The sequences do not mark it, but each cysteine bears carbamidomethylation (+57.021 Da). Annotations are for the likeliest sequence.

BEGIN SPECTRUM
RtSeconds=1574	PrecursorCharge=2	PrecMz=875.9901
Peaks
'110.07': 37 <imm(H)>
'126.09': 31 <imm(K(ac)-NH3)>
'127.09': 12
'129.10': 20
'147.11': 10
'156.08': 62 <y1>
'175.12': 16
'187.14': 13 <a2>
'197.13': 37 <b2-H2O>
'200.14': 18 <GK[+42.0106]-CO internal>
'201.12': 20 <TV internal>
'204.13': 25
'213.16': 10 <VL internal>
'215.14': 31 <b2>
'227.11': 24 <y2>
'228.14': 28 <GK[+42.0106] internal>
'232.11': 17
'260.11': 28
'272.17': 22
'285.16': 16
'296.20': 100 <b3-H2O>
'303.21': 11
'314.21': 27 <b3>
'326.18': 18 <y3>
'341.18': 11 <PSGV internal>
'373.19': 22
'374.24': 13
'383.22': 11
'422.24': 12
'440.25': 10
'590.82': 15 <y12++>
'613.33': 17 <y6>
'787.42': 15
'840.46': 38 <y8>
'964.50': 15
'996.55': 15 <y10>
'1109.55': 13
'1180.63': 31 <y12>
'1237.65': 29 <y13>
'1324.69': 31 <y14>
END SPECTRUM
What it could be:
1) LTVLSGPSGVGK[+42.0106]STVVAH (confidence 99%)
PTMs: acetylation on K12 | Precursor error: +1.8 ppm | Explained intensity: 69% | Backbone bonds with an ion: 11 of 17 | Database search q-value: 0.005 | Protein: Guanylate kinase (gmk, Q9KXS0) | Cleavage: one end was not made by the enzyme | Stretches of unproven order: L1-T2, P7-S8, G9-V10, G11-K12, S13-V15

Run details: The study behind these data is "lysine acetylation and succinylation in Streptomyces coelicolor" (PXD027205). The sample was prepared from Streptomyces coelicolor. The study maps lysine acetylation and succinylation in Streptomyces coelicolor and tests how deleting the sirtuin-type deacylases CobB1 and CobB2 changes them. Wild type was profiled for the acetylome, and wild type, ∆SccobB1 and ∆SccobB2 were quantified in three biological replicates after antibody enrichment of acetylated or succinylated peptides. Sample conditions: strain: M145; material: mycelium cells; medium: TSB with 50 mM glucose; time: log phase, 2 days. Enzymatic digestion was performed using trypsin. Precursors were fragmented using HCD; instrument: Q Exactive HF-X.